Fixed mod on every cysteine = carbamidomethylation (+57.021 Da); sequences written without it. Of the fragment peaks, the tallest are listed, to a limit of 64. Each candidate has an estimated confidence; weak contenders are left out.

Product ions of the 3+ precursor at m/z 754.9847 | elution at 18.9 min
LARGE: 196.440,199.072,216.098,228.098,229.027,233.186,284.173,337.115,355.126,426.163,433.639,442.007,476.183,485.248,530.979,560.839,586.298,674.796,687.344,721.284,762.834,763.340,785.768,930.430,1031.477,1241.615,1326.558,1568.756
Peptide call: QSSSAYDTGSTM(ox)TDQTTSNHK (90%)
PTMs: oxidation on M12; Molecular formula: C88H139N27O41S; Bond coverage: 8 of 20; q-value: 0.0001; Protein match: Family with sequence similarity 83 member Hb (fam83hb, A0A671UF93); Location: 1071-1091; Neutral mass: 2261.932 Da; Residues the ladder does not order: Q1-S2, S3-D7, T8-M12, D14-Q15, S18-N19, H20-K21
Ion assignments: {"199.07": "b2-NH3+", "216.10": "b2+", "284.17": "y2+", "485.25": "y4+", "586.30": "y5+", "674.80": "y12-H2O++", "687.34": "y6+", "721.28": "b7-H2O+", "762.83": "y14++", "763.34": "y14++ iso1", "930.43": "y8+", "1031.48": "y9+"}

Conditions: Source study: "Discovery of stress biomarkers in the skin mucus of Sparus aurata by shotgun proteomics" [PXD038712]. The analysed material came from Sparus aurata. Digestion protease: trypsin. Source instrument: Q Exactive.